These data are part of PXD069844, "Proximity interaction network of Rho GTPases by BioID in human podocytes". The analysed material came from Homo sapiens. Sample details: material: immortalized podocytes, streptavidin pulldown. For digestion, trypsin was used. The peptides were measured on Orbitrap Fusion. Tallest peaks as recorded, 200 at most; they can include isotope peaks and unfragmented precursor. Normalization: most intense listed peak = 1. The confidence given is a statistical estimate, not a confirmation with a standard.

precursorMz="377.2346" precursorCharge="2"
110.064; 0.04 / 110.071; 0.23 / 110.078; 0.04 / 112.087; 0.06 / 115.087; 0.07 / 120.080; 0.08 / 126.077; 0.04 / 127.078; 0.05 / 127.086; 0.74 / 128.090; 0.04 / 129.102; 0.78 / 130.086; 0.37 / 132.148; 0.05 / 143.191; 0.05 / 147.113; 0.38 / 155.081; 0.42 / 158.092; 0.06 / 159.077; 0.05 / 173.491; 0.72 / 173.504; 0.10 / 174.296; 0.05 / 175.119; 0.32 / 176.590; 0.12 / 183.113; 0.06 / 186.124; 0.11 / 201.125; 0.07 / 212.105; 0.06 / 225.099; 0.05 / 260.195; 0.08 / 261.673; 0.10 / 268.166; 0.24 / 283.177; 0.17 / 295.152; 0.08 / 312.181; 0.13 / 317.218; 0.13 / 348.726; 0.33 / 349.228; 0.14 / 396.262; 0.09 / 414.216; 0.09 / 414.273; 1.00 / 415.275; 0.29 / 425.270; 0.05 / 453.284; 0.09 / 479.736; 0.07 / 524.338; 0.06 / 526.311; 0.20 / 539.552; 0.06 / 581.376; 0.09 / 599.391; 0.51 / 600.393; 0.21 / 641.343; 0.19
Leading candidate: GPGKPGLK
Estimated confidence: firm, 99%
PTMs: none
Error: +0.2 ppm
Intensity explained: 64%
Protein: Survival motor neuron protein (SMN1, Q16637)
Residues: 206-213
Organism: Homo sapiens
Measured neutral mass: 752.455 Da
Specificity: one end was not made by the enzyme
Stretches of unproven order: none
Peak labels: 127.09 a2 | 128.09 a2 iso1 | 129.10 y1-H2O | 130.09 y1-NH3 | 147.11 y1 | 155.08 b2 | 186.12 int(GK) | 212.11 b3 | 260.20 y2 | 268.17 int(PGL) | 283.18 int(PGK) | 317.22 y3 | 348.73 y7²⁺ | 349.23 y7²⁺ iso1 | 396.26 y4-H2O | 414.27 y4 | 415.28 y4 iso1 | 599.39 y6 | 600.39 y6 iso1